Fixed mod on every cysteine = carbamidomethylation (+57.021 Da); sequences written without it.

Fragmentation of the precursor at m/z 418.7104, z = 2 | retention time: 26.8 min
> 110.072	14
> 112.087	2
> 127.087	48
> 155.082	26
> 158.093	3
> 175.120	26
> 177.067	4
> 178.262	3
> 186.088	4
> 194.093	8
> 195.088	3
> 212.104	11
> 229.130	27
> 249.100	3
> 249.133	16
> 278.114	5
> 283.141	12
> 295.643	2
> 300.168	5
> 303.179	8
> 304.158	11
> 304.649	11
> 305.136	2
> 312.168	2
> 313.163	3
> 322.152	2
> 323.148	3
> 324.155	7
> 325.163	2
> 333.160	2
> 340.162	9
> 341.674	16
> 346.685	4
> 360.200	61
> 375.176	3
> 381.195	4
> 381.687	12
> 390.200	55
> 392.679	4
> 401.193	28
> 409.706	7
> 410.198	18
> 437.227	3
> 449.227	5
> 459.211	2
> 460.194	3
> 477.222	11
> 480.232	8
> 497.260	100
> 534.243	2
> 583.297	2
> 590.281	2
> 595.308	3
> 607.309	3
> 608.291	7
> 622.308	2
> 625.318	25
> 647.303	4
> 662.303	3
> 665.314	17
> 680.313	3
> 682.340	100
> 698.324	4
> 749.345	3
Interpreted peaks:
- y4, 497.260
- y6, 682.340
- y3, 360.200
- y7^2, 390.200
- a2, 127.087
- y1, 175.120
- b2, 155.082
- y5, 625.318
- p-NH3^2, 410.198
- y6-NH3, 665.314
- y4^2, 249.133
- y6^2, 341.674
- H immonium, 110.072
- y7-NH3^2, 381.687
- internal PGQ, 283.141
- b3, 212.104
- y5-NH3^2, 304.649
- b5, 477.222
- b4, 340.162
- y4-NH3, 480.232
- b3-H2O, 194.093
- y2, 303.179
- p-H2O^2, 409.706
- y5-NH3, 608.291
- a5, 449.227
- internal GQ, 186.088
- internal HG, 195.088
- y1-NH3, 158.093
- internal GQH, 323.148
- b5-NH3, 460.194
- b7, 662.303
- y5^2, 313.163
- y6-NH3^2, 333.160
- b6, 534.243
- b4-H2O, 322.152
- a4, 312.168
- b5-H2O, 459.211
- R-NH3 immonium, 112.087
Proposed peptide: GPGQHGQR
Match confidence: very high
Not ruled out: n/a
Chemical formula: C33H53N15O11 | Monoisotopic mass: 835.4049 Da | Precursor mass error: +1.6 ppm | Matched intensity: 82% | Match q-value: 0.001 | From protein: Small ribosomal subunit protein uS4 (rpsD, Q2K7U4) | Species: Rhizobium etli | Specificity: one end was not made by the enzyme | Order taken from the database: none

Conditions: Organism of origin: Rhizobium etli CFN 42. Conditions of this sample: strain: CFN42; material: free-living cells; setting: free-living culture; time: 6 h growth; medium: minimal medium with ammonium chloride and succinate. Proteins were subjected to digestion with trypsin. The spectra come from LTQ, and fragmentation was by HCD.